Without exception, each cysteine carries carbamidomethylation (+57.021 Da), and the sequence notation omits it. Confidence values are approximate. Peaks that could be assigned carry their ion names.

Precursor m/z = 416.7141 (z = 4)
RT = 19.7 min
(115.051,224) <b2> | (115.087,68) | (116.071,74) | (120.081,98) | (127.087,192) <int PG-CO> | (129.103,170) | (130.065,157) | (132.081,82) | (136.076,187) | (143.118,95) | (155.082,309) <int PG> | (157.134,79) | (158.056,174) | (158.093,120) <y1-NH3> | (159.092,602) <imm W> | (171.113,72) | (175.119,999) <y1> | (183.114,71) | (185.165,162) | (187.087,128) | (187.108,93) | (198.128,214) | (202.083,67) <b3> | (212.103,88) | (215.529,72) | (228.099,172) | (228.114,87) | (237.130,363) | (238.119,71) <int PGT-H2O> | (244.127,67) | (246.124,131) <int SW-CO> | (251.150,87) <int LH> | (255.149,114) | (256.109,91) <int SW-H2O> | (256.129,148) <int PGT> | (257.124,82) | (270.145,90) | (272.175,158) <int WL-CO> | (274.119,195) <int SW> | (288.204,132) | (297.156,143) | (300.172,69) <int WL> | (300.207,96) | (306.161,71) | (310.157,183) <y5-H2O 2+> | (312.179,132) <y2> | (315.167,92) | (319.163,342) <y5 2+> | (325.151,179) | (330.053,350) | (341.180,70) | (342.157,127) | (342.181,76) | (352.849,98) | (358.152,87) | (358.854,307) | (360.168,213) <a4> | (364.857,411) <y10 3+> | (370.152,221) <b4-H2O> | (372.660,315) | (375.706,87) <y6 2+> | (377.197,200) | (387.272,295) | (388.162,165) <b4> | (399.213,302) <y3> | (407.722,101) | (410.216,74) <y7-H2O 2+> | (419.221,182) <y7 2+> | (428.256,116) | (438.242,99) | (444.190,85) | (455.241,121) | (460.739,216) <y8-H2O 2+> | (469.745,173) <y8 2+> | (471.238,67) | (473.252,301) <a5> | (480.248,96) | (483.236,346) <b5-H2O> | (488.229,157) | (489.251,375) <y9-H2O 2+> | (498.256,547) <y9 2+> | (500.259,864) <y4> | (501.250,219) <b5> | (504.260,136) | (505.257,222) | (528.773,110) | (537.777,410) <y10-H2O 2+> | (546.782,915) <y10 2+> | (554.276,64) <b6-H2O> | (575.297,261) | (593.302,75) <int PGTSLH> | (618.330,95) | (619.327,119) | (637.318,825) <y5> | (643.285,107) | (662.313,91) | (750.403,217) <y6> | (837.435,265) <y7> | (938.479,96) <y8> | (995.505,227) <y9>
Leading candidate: GGSWLAPGTSLHTSHR
Confidence: 0.99
Mods: none
Intensity explained: 61%
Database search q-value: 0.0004
Species: Candidatus Nitrospira
Precursor neutral mass: 1662.827 Da
Residues the ladder does not order: none

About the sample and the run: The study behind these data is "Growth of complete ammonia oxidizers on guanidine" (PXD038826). Source species: Candidatus Nitrospira inopinata. Cleaved with trypsin. The instrument was Q Exactive HF, and the fragmentation method was HCD.